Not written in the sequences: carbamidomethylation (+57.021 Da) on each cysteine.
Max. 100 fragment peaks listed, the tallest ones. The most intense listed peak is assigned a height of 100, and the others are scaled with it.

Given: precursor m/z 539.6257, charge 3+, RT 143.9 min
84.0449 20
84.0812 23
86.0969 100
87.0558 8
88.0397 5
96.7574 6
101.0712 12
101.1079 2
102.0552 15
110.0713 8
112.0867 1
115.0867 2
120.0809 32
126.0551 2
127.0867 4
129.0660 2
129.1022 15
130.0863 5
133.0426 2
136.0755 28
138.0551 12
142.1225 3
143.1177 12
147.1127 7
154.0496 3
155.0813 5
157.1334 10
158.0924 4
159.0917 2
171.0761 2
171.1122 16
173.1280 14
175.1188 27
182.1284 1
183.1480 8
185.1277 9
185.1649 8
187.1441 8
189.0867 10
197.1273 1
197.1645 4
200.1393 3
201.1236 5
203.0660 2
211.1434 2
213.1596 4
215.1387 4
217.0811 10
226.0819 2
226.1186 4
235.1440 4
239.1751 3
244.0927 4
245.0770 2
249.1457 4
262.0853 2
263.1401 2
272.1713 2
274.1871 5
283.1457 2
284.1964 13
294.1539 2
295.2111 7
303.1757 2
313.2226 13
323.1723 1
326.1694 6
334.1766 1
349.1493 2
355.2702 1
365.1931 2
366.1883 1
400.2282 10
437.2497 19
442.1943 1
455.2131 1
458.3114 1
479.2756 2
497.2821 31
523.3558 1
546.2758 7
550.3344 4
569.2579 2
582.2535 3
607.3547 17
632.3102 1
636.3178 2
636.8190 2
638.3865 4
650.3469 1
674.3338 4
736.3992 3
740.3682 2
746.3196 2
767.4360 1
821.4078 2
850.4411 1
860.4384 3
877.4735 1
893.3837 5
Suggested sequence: KAIPLDENEGIYVR
Certainty: almost certain, 99%
Elemental formula: C72H117N19O23
Calculated mass: 1615.8570 Da
Error: -1.1 ppm
Matched intensity: 46%
Source protein: Major vault protein (TRIADDRAFT_64160, B3S4E2)
Residues: 386-399
Observed mass: 1615.855 Da
Peak labels:
84.0449 → imm(E-18)
84.0812 → imm(K-17)
86.0969 → imm(L/I)
87.0558 → imm(N)
88.0397 → imm(D)
101.1079 → a1
102.0552 → imm(E)
112.0867 → imm(R-17)
136.0755 → imm(Y)
158.0924 → y1-17
175.1188 → y1
182.1284 → b2-18
197.1273 → b4-17^2
200.1393 → b2
274.1871 → y2
295.2111 → b3-18
313.2226 → b3
326.1694 → int(PLD)
334.1766 → int(GIY)
437.2497 → y3
455.2131 → int(PLDE)
523.3558 → b5
550.3344 → y4
569.2579 → int(PLDEN)
607.3547 → y5
638.3865 → b6
736.3992 → y6
767.4360 → b7
850.4411 → y7

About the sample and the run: Sample from Trichoplax sp. H2. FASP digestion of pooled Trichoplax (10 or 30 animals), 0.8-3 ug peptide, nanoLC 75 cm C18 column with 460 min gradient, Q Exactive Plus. Sample conditions: material: whole animals. Digestion was done with trypsin. MS2 fragmentation method: HCD.